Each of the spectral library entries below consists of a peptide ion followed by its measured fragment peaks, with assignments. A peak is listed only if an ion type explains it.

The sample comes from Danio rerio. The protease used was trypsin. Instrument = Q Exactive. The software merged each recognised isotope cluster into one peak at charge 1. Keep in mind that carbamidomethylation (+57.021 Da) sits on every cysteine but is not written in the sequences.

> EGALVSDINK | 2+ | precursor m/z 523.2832
102.055=337 "a1"; 129.102=743 "y1-H2O"; 130.086=444 "y1-NH3"; 147.113=680 "y1";
159.076=222 "a2"; 169.060=268 "b2-H2O"; 187.072=291 "b2"; 240.097=142 "b3-H2O";
242.149=204 "GAL internal"; 244.129=165 "y2-NH3"; 258.108=401 "b3"; 261.155=399 "y2";
302.134=123 "VSD internal"; 353.182=219 "b4-H2O"; 374.239=139 "y3"; 576.297=1000 "y5";
675.365=770 "y6"
Confidence: highly likely, 90%

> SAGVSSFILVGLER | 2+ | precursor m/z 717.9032
101.071=44 "AG-CO internal"; 102.055=61 "imm(E)"; 120.081=758 "imm(F)"; 129.066=32 "AG internal";
129.102=419 "GV-CO internal"; 131.082=118 "a2"; 143.118=61 "GL-CO internal"; 157.097=42 "GV internal";
159.076=215 "b2"; 171.113=44 "GL internal"; 175.119=227 "y1"; 187.107=43 "VS internal";
207.113=258 "SF-CO internal"; 216.098=500 "b3"; 226.118=104 "GVS-H2O internal"; 235.107=159 "SF internal";
244.130=37 "GVS internal"; 287.171=264 "a4"; 297.156=34 "b4-H2O"; 304.129=169 "SSF-H2O internal";
315.166=113 "b4"; 322.140=61 "SSF internal"; 474.267=299 "y4"; 573.336=208 "y5";
686.416=253 "y6"; 799.503=285 "y7"; 946.572=206 "y8"; 1033.604=330 "y9";
1120.636=1000 "y10"
Confidence: almost certain, 99%